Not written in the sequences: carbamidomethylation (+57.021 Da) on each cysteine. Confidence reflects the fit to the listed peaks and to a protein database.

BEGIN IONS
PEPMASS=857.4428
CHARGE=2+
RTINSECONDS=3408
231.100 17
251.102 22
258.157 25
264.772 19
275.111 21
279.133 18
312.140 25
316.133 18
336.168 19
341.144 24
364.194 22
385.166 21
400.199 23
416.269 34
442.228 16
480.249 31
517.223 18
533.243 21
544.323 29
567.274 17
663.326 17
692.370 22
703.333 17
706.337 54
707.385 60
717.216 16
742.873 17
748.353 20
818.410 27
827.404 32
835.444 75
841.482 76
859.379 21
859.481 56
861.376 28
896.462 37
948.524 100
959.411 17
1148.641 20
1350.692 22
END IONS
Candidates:
* SYLDSSILQYQLQR (0.99)
Mods: none
Formula: C76H120N20O25
Calculated mass: 1712.8733 Da
Mass error: -1.3 ppm
Matched intensity: 35%
Cleavages seen: 8 of 13
Observed mass: 1712.871 Da
Interpreted peaks:
| m/z | ion |
|---|---|
| 416.269 | y3 |
| 544.323 | y4 |
| 707.385 | y5 |
| 835.444 | y6 |
| 948.524 | y7 |
| 1148.641 | y9 |
| 1350.692 | y11 |
| 251.102 | b2 |
| 818.410 | y6-NH3 |
| 748.353 | b7-H2O |

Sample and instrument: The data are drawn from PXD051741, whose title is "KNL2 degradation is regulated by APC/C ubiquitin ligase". Source organism: Arabidopsis thaliana. For digestion, trypsin was used. Acquisition was done on maXis.